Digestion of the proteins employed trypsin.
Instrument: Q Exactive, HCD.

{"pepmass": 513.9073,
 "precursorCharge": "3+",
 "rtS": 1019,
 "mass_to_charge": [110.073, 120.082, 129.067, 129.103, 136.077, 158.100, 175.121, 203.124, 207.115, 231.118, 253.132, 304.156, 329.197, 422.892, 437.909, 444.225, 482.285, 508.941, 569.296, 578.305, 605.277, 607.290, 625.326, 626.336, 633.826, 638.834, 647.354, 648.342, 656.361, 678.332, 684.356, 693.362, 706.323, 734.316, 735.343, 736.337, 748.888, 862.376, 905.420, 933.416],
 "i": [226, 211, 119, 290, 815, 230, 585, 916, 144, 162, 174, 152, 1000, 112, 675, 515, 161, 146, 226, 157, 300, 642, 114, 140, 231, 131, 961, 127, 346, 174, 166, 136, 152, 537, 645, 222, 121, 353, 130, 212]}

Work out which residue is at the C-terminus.
Residue: arginine (R).

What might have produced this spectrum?
* FRDGEEAGAYDGPR (prob. 0.99)

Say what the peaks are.
120.08 -> F immonium, 129.07 -> internal AG, 136.08 -> Y immonium, 175.12 -> y1+, 329.20 -> y3+, 444.23 -> y4+, 605.28 -> b5+, 607.29 -> y5+, 678.33 -> y6+, 706.32 -> a6+, 734.32 -> b6+, 735.34 -> y7+, 862.38 -> b8+, 905.42 -> a9+, 933.42 -> b9+